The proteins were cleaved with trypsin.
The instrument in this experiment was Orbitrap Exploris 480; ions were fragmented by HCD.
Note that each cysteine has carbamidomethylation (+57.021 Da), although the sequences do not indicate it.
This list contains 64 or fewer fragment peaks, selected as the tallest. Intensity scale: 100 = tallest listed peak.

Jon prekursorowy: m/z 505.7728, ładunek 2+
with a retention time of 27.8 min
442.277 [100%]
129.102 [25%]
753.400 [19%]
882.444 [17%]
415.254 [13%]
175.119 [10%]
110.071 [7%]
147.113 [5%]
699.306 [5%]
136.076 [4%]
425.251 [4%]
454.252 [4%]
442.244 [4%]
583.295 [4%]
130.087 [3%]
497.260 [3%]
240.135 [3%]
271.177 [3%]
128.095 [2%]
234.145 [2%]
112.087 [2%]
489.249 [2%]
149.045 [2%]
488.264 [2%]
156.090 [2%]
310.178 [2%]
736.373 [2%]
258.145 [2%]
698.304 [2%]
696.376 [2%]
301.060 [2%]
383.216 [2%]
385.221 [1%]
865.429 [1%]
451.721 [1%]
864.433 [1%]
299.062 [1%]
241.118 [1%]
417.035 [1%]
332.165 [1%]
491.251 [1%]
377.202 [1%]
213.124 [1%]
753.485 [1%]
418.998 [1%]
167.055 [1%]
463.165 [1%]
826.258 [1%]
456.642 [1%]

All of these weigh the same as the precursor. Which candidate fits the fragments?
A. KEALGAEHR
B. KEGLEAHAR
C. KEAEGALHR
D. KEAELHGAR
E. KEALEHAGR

B. Matching b and y ions: 5 for A, 9 for B, 5 for C, 5 for D and 5 for E.

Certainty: 0.99
Annotated peaks: 753.40 is y7, 882.44 is y8, 175.12 is y1, 110.07 is Imm-H, 454.25 is y4, 583.30 is y5, 497.26 is prec-NH3(2+), 240.14 is b2-H2O, 112.09 is Imm-R-NH3, 736.37 is y7-NH3, 258.15 is b2, 696.38 is y6, 383.22 is y3, 865.43 is y8-H2O iso1, 864.43 is y8-H2O, 241.12 is b2-NH3, 377.20 is y7(2+)